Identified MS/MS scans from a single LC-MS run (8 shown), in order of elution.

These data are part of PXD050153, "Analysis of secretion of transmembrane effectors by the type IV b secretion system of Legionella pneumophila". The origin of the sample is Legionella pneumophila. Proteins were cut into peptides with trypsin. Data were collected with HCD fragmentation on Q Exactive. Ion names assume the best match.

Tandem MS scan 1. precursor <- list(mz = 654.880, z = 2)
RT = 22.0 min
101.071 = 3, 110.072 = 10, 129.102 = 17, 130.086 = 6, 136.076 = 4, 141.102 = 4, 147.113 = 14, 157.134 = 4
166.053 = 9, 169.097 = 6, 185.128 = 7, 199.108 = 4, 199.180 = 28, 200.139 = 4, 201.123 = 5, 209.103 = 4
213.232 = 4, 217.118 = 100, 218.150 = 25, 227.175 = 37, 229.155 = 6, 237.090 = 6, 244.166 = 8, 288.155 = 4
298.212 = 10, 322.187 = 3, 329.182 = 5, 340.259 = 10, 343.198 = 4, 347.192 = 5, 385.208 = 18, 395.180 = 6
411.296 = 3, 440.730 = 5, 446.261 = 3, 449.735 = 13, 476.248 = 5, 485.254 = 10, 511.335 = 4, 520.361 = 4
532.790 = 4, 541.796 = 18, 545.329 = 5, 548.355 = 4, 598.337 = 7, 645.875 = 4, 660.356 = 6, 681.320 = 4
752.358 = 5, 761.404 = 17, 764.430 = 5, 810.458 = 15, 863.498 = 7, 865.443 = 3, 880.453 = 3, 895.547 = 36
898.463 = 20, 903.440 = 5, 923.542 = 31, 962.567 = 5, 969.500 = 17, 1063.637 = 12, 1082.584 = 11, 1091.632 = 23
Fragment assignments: 110.072 imm(H), 129.102 y1-18, 130.086 y1-17, 147.113 y1, 157.134 internal LA-28, 185.128 internal LA, 199.180 a2, 200.139 y2-18, 201.123 y2-17, 209.103 internal AH, 218.150 y2, 227.175 b2, 298.212 internal LLA, 322.187 internal LAH, 329.182 y3-18, 340.259 b3, 347.192 y3, 411.296 b4, 440.730 y8-18^2+, 446.261 y4, 449.735 y8^2+, 476.248 y9-18^2+, 485.254 y9^2+, 520.361 a5, 532.790 y10-18^2+, 541.796 y10^2+, 545.329 y5, 548.355 b5, 598.337 y11^2+, 645.875 p-18^2+, 660.356 y6, 761.404 y7, 764.430 b7, 863.498 b8, 880.453 y8-18, 898.463 y8, 962.567 b9, 969.500 y9, 1082.584 y10
Suggested sequence: LLLAHTDVVEAK
Match probability: 0.99
Formula: C59H101N15O18; Theoretical neutral mass: 1307.7449 Da; Bond coverage: 11 of 11

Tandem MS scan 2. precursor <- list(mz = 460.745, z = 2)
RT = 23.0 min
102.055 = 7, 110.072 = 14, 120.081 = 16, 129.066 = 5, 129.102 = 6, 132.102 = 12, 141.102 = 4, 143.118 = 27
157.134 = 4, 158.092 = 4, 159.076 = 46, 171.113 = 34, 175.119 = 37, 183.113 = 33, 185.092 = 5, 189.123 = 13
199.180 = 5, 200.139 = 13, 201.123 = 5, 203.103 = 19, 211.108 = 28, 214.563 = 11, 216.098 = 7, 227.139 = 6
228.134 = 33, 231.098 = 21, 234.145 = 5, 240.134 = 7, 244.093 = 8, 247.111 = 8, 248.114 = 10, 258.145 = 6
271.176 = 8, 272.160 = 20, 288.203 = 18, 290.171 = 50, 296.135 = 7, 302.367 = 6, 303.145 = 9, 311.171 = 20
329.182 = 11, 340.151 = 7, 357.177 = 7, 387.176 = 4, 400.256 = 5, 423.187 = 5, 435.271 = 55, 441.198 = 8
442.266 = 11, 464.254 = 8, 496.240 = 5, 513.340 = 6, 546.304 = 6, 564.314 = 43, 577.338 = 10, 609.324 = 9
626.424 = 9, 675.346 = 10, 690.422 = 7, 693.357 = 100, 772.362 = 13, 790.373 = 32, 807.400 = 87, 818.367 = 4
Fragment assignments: 102.055 imm(E), 120.081 imm(F), 158.092 y1-17, 175.119 y1, 200.139 a2, 211.108 b2-17, 216.098 internal NE-28, 228.134 b2, 244.093 internal NE, 271.176 y2-17, 288.203 y2, 329.182 a3, 340.151 b3-17, 357.177 b3, 435.271 y3, 546.304 y4-18, 564.314 y4, 675.346 y5-18, 693.357 y5, 790.373 y6-17, 807.400 y6
Suggested sequence: LNEEFLR
Match probability: 0.99
Formula: C41H65N11O13; Theoretical neutral mass: 919.4763 Da; Bond coverage: 6 of 6; Taxon: Legionella pneumophila

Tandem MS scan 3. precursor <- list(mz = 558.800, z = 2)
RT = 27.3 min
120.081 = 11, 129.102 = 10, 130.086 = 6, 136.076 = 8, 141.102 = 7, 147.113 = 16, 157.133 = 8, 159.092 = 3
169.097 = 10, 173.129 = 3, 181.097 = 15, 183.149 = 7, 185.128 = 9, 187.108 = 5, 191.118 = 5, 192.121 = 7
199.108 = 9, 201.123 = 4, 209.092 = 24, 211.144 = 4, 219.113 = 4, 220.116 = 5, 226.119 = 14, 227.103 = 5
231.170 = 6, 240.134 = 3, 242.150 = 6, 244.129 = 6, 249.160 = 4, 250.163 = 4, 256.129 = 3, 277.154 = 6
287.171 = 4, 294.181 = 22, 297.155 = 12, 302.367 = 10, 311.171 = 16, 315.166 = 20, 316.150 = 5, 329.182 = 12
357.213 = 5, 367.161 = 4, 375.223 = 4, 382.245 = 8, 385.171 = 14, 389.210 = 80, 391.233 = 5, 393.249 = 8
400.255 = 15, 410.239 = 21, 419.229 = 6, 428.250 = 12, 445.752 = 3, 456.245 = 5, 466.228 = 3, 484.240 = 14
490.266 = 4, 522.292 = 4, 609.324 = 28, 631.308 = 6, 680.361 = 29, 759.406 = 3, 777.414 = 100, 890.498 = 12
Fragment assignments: 120.081 imm(F), 129.102 y1-18, 130.086 y1-17, 141.102 internal PA-28, 147.113 y1, 169.097 internal PA, 183.149 internal PL-28, 199.108 a2, 209.092 b2-18, 211.144 internal PL, 227.103 b2, 256.129 internal PAS, 277.154 y2-17, 294.181 y2, 316.150 internal SEV, 385.171 internal PASE, 389.210 y7^2+, 393.249 y3, 419.229 b4-18, 445.752 y8^2+, 484.240 internal PASEV, 490.266 b5-18, 522.292 y4, 609.324 y5, 631.308 internal PASEVF, 680.361 y6, 759.406 y7-18, 777.414 y7, 890.498 y8
Suggested sequence: EPLPASEVFK
Match probability: 0.99
Formula: C52H81N11O16; Theoretical neutral mass: 1115.5863 Da; Bond coverage: 8 of 9

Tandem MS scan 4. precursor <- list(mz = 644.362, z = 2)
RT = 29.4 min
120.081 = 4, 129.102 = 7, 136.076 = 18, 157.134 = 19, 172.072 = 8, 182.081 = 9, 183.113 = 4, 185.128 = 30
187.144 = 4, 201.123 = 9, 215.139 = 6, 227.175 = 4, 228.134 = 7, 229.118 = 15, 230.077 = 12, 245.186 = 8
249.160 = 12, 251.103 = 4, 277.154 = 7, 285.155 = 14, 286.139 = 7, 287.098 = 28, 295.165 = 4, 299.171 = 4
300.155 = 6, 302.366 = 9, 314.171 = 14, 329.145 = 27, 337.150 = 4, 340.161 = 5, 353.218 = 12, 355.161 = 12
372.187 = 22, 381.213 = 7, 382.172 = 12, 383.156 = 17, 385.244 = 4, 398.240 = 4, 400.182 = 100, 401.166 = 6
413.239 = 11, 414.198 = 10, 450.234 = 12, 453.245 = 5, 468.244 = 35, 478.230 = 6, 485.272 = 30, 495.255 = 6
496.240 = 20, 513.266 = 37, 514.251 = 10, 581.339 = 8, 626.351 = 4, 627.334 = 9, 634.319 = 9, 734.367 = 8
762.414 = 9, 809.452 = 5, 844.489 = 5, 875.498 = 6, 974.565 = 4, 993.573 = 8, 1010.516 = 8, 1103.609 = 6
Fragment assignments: 136.076 imm(Y), 157.134 a2, 182.081 y1, 185.128 b2, 277.154 y2-18, 295.165 y2, 314.171 b3, 385.244 a4, 413.239 b4, 634.319 y5, 762.414 y6, 875.498 y7, 974.565 y8, 993.573 b9, 1103.609 y9
Suggested sequence: IAEVIKPNQLY
Match probability: 0.90
Formula: C60H98N14O17; Theoretical neutral mass: 1286.7234 Da; Bond coverage: 7 of 10; Taxon: Legionella pneumophila

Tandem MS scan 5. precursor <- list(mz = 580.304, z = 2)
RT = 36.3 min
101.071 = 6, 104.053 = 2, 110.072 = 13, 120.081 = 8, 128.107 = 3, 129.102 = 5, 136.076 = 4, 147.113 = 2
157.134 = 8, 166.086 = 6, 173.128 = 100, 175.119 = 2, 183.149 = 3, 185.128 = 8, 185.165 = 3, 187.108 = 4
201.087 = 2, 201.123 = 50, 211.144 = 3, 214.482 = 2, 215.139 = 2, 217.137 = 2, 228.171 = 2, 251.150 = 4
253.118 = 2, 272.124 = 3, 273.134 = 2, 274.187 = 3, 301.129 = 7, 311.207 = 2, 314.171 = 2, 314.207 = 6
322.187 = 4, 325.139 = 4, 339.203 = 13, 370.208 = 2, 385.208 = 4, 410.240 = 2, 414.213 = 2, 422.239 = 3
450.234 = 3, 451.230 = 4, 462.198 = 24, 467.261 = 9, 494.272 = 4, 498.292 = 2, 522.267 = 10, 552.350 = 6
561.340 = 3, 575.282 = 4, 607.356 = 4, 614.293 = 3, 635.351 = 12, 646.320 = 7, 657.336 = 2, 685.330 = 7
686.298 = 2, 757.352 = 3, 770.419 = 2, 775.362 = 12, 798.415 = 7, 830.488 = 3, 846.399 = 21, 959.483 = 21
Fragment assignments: 110.072 imm(H), 136.076 imm(Y), 157.134 internal IA-28, 173.128 a2, 185.128 internal IA, 201.087 internal AE, 201.123 b2, 251.150 internal LH, 272.124 internal AEA, 273.134 internal HY-28, 301.129 internal HY, 314.171 internal IAE, 314.207 b3, 322.187 internal ALH, 325.139 y2, 385.208 internal IAEA, 414.213 internal LHY, 451.230 internal EALH, 462.198 y3, 575.282 y4, 646.320 y5, 757.352 y6-18, 775.362 y6, 846.399 y7, 959.483 y8
Suggested sequence: TVIAEALHYE[Methyl]
Match probability: 0.90
Formula: C53H82N12O17; Theoretical neutral mass: 1158.5921 Da; Bond coverage: 7 of 9

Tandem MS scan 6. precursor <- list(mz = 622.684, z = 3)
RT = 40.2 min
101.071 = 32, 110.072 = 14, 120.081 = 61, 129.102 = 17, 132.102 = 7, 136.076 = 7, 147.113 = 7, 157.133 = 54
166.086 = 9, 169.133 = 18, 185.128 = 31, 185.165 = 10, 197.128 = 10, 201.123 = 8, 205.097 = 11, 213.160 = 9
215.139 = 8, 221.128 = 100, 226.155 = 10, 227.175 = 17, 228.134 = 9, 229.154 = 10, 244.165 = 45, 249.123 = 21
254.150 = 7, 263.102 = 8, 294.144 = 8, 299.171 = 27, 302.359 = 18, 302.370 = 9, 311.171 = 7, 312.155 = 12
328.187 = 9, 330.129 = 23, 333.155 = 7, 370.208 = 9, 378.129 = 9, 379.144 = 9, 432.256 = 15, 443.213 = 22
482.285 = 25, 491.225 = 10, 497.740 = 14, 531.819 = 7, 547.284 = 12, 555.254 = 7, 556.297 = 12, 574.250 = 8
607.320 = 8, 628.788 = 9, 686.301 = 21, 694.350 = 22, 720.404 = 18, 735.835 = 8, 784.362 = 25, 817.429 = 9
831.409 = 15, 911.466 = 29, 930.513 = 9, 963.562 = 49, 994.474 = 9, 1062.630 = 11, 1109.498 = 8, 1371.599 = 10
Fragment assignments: 110.072 imm(H), 120.081 imm(F), 129.102 y1-18, 147.113 y1, 221.128 a2, 226.155 y2-18, 244.165 y2, 249.123 b2, 328.187 internal DVL, 330.129 internal DDV, 378.129 internal FDD, 443.213 internal DDVL, 482.285 y9^2+, 531.819 y10^2+, 607.320 internal PAHSTI, 963.562 y9, 1062.630 y10
Suggested sequence: TFDDVLLVPAHSTILPK
Match probability: 0.85
Formula: C87H140N20O25; Theoretical neutral mass: 1865.0299 Da; Bond coverage: 5 of 16; Taxon: Legionella pneumophila

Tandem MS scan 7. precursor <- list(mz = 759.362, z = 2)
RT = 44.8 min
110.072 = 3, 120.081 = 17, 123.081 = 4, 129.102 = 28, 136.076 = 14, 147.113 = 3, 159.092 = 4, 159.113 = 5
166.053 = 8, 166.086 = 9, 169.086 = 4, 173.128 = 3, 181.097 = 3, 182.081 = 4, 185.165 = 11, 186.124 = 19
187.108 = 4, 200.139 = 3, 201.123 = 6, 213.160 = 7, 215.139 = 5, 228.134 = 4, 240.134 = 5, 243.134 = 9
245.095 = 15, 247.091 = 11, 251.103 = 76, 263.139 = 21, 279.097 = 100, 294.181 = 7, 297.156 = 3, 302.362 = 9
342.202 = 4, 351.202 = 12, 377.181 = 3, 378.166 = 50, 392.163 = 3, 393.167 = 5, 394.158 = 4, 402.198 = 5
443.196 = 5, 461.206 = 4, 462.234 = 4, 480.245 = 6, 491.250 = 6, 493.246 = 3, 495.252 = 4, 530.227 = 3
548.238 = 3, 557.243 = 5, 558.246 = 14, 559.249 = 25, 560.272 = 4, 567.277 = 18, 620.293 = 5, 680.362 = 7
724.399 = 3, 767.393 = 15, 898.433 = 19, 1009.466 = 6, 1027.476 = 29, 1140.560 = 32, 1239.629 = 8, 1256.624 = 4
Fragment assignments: 120.081 imm(F), 136.076 imm(Y), 166.086 y1, 173.128 internal SL-28, 185.165 internal VI-28, 186.124 internal GK, 201.123 internal SL, 213.160 internal VI, 215.139 internal IE-28, 243.134 internal IE, 251.103 a2, 263.139 internal YV, 279.097 b2, 294.181 y2, 342.202 internal VIE, 351.202 y3, 378.166 b3, 402.198 internal SEGK, 461.206 internal IEMS, 462.234 y4-18, 480.245 y4, 491.250 b4, 567.277 y5, 620.293 b5, 680.362 y6, 767.393 y7, 898.433 y8, 1009.466 y9-18, 1027.476 y9, 1140.560 y10, 1239.629 y11
Suggested sequence: DYVIEMSLSEGKF
Match probability: 0.99
Formula: C68H104N14O23S; Theoretical neutral mass: 1516.7119 Da; Bond coverage: 11 of 12

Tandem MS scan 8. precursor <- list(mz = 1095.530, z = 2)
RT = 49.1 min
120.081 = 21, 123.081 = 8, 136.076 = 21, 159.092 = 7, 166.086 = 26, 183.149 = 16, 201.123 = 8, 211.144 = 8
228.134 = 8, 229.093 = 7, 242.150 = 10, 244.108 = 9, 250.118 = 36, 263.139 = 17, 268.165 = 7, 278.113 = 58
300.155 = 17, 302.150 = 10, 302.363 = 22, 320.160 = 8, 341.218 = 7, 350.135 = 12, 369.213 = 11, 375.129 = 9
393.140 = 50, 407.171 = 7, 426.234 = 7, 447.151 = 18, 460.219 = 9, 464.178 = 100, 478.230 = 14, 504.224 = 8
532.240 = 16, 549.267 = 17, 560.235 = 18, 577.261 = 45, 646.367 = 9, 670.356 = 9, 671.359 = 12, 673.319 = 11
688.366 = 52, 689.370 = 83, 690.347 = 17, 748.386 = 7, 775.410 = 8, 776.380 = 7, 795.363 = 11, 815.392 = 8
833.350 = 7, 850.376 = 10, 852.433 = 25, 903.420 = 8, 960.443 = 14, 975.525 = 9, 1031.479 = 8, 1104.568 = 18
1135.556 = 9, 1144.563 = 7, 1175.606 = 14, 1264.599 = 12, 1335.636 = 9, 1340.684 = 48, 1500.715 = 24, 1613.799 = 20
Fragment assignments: 120.081 imm(F), 136.076 imm(Y), 166.086 y1, 201.123 internal SI, 242.150 internal LAG, 250.118 a2, 278.113 b2, 300.155 internal DAI, 341.218 internal VLAG, 350.135 internal YDA, 375.129 b3-18, 393.140 b3, 447.151 b4-17, 464.178 b4, 549.267 a5, 560.235 b5-17, 577.261 b5, 673.319 b6-17, 690.347 b6, 833.350 b7-17, 850.376 b7, 903.420 y8, 960.443 y9, 1031.479 y10, 1144.563 y11, 1340.684 y13, 1500.715 y14, 1613.799 y15
Suggested sequence: NYDAILC[Carbamidomethyl]PVLAGHAESIEAF
Match probability: 0.99
Formula: C98H148N24O31S; Theoretical neutral mass: 2189.0463 Da; Bond coverage: 11 of 19